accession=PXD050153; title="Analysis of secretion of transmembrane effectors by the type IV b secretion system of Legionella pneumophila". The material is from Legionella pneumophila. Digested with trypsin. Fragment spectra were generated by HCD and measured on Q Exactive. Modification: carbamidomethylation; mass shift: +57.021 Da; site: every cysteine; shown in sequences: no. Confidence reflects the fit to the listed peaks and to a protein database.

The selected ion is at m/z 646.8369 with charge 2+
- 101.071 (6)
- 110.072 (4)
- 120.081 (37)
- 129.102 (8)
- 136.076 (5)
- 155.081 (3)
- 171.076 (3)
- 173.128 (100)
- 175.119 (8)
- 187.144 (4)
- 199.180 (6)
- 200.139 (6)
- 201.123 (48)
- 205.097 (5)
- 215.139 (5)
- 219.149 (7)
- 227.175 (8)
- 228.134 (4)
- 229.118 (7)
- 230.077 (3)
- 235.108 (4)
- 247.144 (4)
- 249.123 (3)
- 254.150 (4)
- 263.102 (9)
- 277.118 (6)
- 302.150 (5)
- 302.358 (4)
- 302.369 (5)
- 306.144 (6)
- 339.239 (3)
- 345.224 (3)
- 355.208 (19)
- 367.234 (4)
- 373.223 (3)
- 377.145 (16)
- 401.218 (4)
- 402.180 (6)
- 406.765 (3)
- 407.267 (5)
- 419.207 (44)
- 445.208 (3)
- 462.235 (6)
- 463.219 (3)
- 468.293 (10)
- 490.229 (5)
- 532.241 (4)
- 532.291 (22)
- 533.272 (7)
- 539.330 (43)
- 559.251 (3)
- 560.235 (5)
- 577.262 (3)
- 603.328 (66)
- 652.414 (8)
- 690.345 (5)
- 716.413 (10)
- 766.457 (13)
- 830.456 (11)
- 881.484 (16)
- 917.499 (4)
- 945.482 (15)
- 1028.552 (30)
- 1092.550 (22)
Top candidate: TVFDNIALPM[Oxidation]R
Assignment confidence: very high
Molecular formula: C57H93N15O17S; Monoisotopic mass: 1291.6595 Da; Share of listed intensity explained: 81%; Bond coverage: 8 of 10; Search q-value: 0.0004; Measured neutral mass: 1291.659 Da
Peak assignments:
| m/z | ion |
|---|---|
| 175.119 | y1 |
| 419.207 | y3 |
| 532.291 | y4 |
| 603.328 | y5 |
| 716.413 | y6 |
| 830.456 | y7 |
| 945.482 | y8 |
| 1092.550 | y9 |
| 201.123 | b2 |
| 463.219 | b4 |
| 577.262 | b5 |
| 690.345 | b6 |
| 355.208 | y3-CH4SO |
| 402.180 | y3-NH3 |
| 468.293 | y4-CH4SO |
| 539.330 | y5-CH4SO |
| 652.414 | y6-CH4SO |
| 766.457 | y7-CH4SO |
| 881.484 | y8-CH4SO |
| 1028.552 | y9-CH4SO |
| 445.208 | b4-H2O |
| 559.251 | b5-H2O |
| 560.235 | b5-NH3 |
| 173.128 | a2 |
| 200.139 | internal NI-CO |
| 219.149 | internal VF-CO |
| 228.134 | internal NI |
| 230.077 | internal DN |
| 235.108 | internal FD-CO |
| 247.144 | internal VF |
| 263.102 | internal FD |
| 377.145 | internal FDN |
| 490.229 | internal FDNI |
| 120.081 | immonium F |